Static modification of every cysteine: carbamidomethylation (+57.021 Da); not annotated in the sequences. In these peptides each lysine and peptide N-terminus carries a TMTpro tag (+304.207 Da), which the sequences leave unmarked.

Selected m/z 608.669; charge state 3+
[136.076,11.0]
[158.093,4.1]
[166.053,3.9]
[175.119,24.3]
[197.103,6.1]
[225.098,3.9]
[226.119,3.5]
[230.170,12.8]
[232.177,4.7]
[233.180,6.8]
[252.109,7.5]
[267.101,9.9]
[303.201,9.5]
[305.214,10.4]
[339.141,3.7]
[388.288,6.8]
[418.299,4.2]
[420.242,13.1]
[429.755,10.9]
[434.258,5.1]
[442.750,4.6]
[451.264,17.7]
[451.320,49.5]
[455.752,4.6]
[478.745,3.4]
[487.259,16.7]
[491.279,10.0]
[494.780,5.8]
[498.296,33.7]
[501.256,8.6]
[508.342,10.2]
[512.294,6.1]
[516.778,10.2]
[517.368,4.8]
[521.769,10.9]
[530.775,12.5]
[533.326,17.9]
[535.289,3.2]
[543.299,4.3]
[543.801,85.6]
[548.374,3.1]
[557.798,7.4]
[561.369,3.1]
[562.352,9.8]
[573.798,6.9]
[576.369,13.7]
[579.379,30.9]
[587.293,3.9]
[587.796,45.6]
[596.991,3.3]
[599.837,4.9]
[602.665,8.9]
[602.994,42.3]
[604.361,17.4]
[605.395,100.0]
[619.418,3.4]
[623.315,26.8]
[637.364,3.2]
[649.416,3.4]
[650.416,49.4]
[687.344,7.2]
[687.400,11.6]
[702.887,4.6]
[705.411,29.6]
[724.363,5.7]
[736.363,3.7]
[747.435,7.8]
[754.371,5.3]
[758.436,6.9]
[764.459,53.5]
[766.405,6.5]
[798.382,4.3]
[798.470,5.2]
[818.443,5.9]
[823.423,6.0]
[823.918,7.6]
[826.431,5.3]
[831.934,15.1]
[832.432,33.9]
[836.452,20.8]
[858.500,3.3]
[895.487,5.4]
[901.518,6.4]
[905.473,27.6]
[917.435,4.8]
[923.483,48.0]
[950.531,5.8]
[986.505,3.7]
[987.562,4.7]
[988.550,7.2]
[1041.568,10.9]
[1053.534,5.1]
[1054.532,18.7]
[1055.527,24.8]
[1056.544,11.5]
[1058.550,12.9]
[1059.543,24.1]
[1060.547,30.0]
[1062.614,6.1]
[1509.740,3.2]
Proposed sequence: DALTMSHNAQK - 99%
Modifications: only the fixed ones
Elemental formula: C65[13C]14H132N18[15N]4O24S
Calculated monoisotopic mass: 1822.9857 Da
Share of listed intensity explained: 48%
Bond coverage: 10 of 10
Organism: Mus musculus
Explained peaks: internal-SH-CO 197.103 | internal-SH 225.098 | internal-HN 252.109 | intact tag 305.214 | internal-SHN 339.141 | b1 420.242 | y5-NH3^2+ 442.750 | y5^2+ 451.264 | y1 451.320 | b2 491.279 | y6^2+ 494.780 | b7-H2O^2+ 521.769 | b7^2+ 530.775 | y2-H2O 561.369 | y2-NH3 562.352 | a3 576.369 | y2 579.379 | b8^2+ 587.796 | parent-H2O^3+ 602.665 | parent-NH3^3+ 602.994 | b3 604.361 | b9^2+ 623.315 | y3 650.416 | b10^2+ 687.344 | b4-H2O 687.400 | y10^2+ 702.887 | b4 705.411 | y4-NH3 747.435 | y4 764.459 | b5-H2O 818.443 | b5 836.452 | a6 895.487 | y5 901.518 | b6-H2O 905.473 | b6 923.483 | y6 988.550 | b7 1060.547

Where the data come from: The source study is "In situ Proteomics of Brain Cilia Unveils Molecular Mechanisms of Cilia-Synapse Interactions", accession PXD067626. Sample: Mus musculus. Experimental condition: extract: streptavidin-enriched biotinylated proteins; fraction: fraction 7. The proteins underwent trypsin digestion. Frag. method: HCD.